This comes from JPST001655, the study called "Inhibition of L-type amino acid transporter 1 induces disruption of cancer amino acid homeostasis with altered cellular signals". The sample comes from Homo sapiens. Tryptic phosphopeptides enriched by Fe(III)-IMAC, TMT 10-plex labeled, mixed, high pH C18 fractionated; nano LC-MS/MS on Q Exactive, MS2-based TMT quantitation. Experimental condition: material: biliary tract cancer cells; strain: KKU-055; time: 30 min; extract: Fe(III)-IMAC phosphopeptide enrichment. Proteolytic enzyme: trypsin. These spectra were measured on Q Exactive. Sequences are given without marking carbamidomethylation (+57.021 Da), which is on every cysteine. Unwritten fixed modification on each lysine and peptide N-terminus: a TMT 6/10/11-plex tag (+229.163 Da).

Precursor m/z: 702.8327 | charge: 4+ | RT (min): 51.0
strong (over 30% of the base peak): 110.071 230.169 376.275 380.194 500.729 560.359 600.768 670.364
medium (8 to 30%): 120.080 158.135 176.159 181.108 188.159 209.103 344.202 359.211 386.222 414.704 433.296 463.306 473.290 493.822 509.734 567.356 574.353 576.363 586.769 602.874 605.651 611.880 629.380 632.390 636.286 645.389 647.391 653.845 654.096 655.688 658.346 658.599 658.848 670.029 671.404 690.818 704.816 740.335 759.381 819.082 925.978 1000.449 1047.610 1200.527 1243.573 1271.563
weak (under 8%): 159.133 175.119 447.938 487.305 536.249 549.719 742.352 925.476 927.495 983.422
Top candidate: EREDS[Phospho]GDAEAHAFKS[Phospho]PSK
Certainty: firm, 99%
Chemical formula: C105[13C]12H187N28[15N]3O44P2; Monoisotopic mass: 2807.3137 Da; Error: -4.3 ppm; Intensity explained: 60%; Source protein: Bromodomain-containing protein 7 (BRD7, Q9NPI1); Neutral mass: 2807.302 Da; Residues whose order the peaks leave open: R2-D4, S5-D7, A8-S15
Ions assigned: y1 = 376.275, y2 = 463.306, y3 = 560.359, b1 = 359.211, b4 = 759.381, b4(2+) = 380.194, b7(2+) = 549.719, y4-H3PO4 = 629.380, y5-H3PO4(2+) = 493.822, y6-H3PO4(2+) = 567.356, y7-H3PO4(2+) = 602.874, y8-H3PO4(2+) = 671.404, b4-NH3 = 742.352, b5-H3PO4(2+) = 414.704, b7-H3PO4 = 1000.449, b7-H3PO4(2+) = 500.729, b8-H3PO4(2+) = 536.249, b9-H3PO4 = 1200.527, b9-H3PO4(2+) = 600.768, b10-H3PO4 = 1271.563, b10-H3PO4(2+) = 636.286, b11-H3PO4(2+) = 704.816, b12-H3PO4(2+) = 740.335, int(AH-CO) = 181.108, int(AH) = 209.103, imm(H) = 110.071, imm(F) = 120.080, whole tag = 230.169